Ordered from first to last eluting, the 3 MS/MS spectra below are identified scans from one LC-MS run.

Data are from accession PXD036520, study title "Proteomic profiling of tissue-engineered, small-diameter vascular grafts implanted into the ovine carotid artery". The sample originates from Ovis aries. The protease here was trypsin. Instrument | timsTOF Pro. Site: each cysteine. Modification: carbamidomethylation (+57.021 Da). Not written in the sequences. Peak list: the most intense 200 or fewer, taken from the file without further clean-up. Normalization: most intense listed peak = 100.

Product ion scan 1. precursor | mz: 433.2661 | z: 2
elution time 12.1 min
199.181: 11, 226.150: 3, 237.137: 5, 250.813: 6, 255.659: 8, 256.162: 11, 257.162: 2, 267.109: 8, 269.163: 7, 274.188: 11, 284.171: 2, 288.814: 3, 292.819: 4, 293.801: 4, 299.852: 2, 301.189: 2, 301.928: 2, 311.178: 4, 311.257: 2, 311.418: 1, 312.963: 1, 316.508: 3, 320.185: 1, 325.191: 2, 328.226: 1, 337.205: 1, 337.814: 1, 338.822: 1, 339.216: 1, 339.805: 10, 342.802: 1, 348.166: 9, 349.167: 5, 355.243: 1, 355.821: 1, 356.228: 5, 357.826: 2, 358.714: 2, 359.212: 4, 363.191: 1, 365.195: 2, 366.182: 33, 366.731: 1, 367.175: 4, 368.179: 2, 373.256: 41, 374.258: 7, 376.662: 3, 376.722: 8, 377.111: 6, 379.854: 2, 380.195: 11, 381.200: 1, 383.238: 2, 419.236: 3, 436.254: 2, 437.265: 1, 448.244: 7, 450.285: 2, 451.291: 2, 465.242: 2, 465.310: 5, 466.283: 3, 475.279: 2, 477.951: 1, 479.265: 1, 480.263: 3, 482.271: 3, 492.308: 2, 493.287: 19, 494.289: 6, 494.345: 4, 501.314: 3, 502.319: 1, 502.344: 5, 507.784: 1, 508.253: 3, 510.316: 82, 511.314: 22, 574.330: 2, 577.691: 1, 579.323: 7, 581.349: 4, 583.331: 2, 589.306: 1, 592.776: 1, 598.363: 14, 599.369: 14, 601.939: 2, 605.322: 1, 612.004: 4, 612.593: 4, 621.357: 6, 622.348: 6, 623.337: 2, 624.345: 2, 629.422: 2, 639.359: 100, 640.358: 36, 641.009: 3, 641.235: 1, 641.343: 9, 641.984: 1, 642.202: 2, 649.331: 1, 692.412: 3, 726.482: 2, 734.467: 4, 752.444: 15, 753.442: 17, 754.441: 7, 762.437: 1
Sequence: LLEHVVR
Est. probability: 0.99
Bond coverage: 5 of 6 | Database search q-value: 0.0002
Ion assignments:
a2: 199.181
HV internal: 237.137
y4(2+): 255.659
y2-NH3: 257.162
EH internal: 267.109
y2: 274.188
y5-H2O(2+): 311.178
y5(2+): 320.185
a3: 328.226
b6-H2O(2+): 337.205
y3-H2O: 355.243
y3-NH3: 356.228
y3: 373.256
y3+i: 374.258
y6(2+): 376.722
LEH internal: 380.195
LEH internal+i: 381.200
LEHV internal: 479.265
y4-H2O: 492.308
y4: 510.316
b5-H2O: 574.330
y5: 639.359
y5+i: 640.358
y6: 752.444

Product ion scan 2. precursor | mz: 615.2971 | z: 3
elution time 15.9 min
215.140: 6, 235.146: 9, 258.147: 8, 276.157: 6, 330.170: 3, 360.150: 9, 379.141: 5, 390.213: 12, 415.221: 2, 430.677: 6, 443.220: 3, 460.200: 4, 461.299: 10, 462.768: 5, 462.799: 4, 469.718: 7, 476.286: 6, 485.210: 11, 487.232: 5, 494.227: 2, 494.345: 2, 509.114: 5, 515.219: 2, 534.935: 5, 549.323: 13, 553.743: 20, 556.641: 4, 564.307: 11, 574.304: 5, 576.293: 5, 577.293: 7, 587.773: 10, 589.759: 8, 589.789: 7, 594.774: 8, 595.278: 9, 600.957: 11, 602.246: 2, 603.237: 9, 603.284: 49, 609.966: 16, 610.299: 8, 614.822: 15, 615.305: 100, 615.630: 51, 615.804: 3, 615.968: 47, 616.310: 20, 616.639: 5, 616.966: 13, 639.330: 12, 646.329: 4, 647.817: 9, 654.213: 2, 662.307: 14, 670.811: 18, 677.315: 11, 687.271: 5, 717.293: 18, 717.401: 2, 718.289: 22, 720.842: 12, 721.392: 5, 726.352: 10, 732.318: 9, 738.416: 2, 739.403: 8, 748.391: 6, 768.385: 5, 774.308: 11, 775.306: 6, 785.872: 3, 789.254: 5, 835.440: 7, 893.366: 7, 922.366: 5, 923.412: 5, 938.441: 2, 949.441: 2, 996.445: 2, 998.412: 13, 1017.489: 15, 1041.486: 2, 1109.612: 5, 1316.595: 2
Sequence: DRDQSDGFGKVYVTEK
Est. probability: 0.90
Bond coverage: 7 of 15 | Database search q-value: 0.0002
Ion assignments:
y2-H2O: 258.147
y2: 276.157
b7-NH3(2+): 379.141
GFGK internal: 390.213
b4: 515.219
b10(2+): 553.743
y10(2+): 564.307
b11-NH3(2+): 594.774
b11-NH3(2+)+i: 595.278
b5: 602.246
b11(2+): 603.284
y5: 639.330
b6: 717.293
y13-NH3(2+): 720.842
y6: 738.416
b7: 774.308
b7+i: 775.306
y10-H2O: 1109.612

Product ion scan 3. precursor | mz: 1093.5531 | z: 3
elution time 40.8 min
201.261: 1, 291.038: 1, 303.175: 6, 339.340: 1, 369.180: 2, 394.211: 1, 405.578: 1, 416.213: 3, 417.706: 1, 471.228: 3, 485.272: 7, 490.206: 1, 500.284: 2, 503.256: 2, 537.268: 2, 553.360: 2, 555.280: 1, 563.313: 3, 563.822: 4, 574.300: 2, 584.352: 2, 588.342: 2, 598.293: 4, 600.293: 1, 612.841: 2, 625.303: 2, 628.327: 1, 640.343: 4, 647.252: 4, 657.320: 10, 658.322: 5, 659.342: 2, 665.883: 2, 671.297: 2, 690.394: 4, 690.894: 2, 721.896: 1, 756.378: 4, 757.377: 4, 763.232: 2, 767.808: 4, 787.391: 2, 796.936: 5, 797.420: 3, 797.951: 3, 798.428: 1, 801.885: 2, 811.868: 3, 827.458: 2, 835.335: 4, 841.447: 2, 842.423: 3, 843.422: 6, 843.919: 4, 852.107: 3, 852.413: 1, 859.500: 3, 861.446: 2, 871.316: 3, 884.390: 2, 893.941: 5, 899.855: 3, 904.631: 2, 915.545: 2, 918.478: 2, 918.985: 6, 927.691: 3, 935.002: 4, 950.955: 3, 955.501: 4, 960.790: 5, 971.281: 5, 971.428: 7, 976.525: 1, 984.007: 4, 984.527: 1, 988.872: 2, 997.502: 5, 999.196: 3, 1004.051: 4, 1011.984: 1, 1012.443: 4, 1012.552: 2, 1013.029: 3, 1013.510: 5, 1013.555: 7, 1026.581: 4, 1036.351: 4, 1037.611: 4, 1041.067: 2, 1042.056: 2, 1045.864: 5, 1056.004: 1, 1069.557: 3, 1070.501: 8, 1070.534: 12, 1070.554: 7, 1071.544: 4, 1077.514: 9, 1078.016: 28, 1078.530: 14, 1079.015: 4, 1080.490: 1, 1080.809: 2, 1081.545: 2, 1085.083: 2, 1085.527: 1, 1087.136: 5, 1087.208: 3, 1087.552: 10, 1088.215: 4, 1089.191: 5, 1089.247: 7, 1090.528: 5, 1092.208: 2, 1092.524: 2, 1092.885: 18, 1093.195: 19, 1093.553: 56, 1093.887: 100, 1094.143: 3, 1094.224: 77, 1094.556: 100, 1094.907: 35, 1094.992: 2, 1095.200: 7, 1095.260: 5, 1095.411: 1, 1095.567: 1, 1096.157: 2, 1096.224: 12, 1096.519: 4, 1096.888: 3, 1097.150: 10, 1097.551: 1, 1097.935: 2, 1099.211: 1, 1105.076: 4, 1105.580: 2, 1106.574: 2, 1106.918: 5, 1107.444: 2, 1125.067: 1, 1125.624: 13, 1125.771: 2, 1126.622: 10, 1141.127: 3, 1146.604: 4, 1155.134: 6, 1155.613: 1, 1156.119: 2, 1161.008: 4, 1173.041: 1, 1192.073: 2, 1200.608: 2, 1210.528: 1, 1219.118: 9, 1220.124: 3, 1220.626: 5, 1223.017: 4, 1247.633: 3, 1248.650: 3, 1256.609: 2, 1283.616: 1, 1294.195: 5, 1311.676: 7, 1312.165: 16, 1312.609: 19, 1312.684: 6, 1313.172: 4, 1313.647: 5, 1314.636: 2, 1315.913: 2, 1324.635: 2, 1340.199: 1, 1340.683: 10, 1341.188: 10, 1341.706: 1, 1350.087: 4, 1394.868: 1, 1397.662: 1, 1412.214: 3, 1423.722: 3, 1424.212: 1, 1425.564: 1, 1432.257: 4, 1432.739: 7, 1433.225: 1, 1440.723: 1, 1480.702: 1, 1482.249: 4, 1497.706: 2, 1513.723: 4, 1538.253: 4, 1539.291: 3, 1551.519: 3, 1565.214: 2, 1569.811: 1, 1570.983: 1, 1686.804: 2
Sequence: GLDLGSKGGIQVPGVDVSSSLGGGAVEGQGPSPDGK
Est. probability: 0.90
Bond coverage: 18 of 35 | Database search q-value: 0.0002
Ion assignments:
y4: 416.213
PGVDVS internal: 555.280
b12(2+): 563.313
y6: 600.293
b14(2+): 640.343
y7: 657.320
y7+i: 658.322
b17(2+): 796.936
b20-H2O(2+): 918.478
b20-NH3(2+): 918.985
y21(2+): 950.955
y10: 971.428
b21(2+): 984.007
b22(2+): 1012.552
b23(2+): 1041.067
b24(2+): 1069.557
y11: 1070.501
y24(2+): 1077.514
parent-H2O(3+): 1087.552
parent(3+): 1093.553
parent(3+)+i: 1093.887
parent(3+)+2i: 1094.224
parent(3+)+3i: 1094.556
b25(2+): 1105.076
b25(2+)+i: 1105.580
b12: 1125.624
b12+i: 1126.622
b27(2+): 1219.118
b28(2+): 1247.633
b29(2+): 1311.676
y15: 1312.609
b30(2+): 1340.199
y31(2+): 1412.214
b32-NH3(2+): 1423.722
b32-NH3(2+)+i: 1424.212
y32(2+): 1440.723
b34(2+): 1538.253
y19: 1686.804